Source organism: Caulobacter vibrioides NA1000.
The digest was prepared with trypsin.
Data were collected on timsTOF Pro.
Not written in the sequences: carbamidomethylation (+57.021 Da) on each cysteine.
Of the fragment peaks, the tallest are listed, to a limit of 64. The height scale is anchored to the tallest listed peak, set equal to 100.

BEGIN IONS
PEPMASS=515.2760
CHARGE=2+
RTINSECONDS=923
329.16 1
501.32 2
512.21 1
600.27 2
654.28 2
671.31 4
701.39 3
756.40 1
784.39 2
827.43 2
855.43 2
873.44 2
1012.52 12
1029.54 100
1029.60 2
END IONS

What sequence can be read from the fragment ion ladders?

Precursor m/z 515.2760, charge 2+, neutral mass 1028.537 Da.

y ladder, read from the C-terminal end, beginning with water plus a proton (19.018):
y(n) 501.32: +482.30 = unidentified residues
y(n) 701.39: +200.07 = a gap (could be A + E, in either order)
y(n) 873.44: +172.05 = a gap (could be D + G, in either order)
The whole peptide (MH+) lies 156.10 above the last y ion, matching R

The b ions, taken from the N-terminus, build up from a proton (1.007):
b(n) 329.16: +328.15 = unidentified residues
b(n) 600.27: +271.11 = a gap (could be D + R, in either order)
b(n) 671.31: +71.04 = A
b(n) 784.39: +113.08 = L/I
b(n) 855.43: +71.04 = A
From the last b ion up to MH+ less water: 156.10 = R

Across the two ladders, b 600.27 to the complement of y 501.32: 71.04 = A

These steps get as far as R[172.05 Da][200.07 Da]AALAR, leaving the gaps open. L is written for L/I.

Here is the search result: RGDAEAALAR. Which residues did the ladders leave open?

The gap of 172.05 is GD, calculated 172.048.
The gap of 200.07 is AE, calculated 200.080.
Total: 1028.536 Da calculated, 1028.537 Da from the precursor.

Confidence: confident
Fragment matches:
b3: 329.16
y5: 501.32
b5-NH3: 512.21
b6: 600.27
b7-NH3: 654.28
b7: 671.31
y7: 701.39
a8: 756.40
b8: 784.39
a9: 827.43
b9: 855.43
y9: 873.44
precursor: 1029.54